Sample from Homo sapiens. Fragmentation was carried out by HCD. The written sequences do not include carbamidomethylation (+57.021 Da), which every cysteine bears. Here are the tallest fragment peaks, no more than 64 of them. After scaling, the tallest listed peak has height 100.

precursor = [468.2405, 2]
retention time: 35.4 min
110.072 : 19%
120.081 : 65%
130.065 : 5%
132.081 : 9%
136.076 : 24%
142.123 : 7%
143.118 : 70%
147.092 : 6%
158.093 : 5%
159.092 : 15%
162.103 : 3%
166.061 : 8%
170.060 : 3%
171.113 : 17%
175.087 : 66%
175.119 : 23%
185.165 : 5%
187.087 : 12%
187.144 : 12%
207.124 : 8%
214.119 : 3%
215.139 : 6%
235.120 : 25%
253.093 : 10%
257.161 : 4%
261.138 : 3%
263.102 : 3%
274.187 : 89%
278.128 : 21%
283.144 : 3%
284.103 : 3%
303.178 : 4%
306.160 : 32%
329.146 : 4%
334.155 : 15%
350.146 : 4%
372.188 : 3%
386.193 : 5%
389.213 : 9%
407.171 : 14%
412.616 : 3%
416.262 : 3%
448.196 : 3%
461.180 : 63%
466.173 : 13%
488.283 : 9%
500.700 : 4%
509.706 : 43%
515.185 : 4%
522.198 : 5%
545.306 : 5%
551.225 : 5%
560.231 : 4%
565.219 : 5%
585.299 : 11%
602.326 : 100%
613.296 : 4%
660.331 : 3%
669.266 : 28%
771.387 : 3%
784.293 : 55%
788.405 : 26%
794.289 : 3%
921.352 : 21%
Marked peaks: y1 +R 175.119 | y2 +V 274.187 | y3 +D 389.213 | y4 +V 488.283 | y5 +N 602.326 | y6 +W 788.405 | b2 +FW 334.155 | b3 +N 448.196 | y1-NH3 158.093 | y2-NH3 257.161 | y3-NH3 372.188 | y5-NH3 585.299 | y6-NH3^2 386.193 | a2 306.160 | internal-NVD 329.146 | Imm-F 120.081 | Imm-W 159.092
Peptide: FWNVDVR
Reliability: 0.99
Next best: none found
Mods: none
Molecular formula: C44H62N12O11
Precursor error: +0.4 ppm
Explained intensity: 39%
Backbone bonds with an ion: 6 of 6
Protein's organism: Homo sapiens
Measured neutral mass: 934.466 Da
Stretches of unproven order: none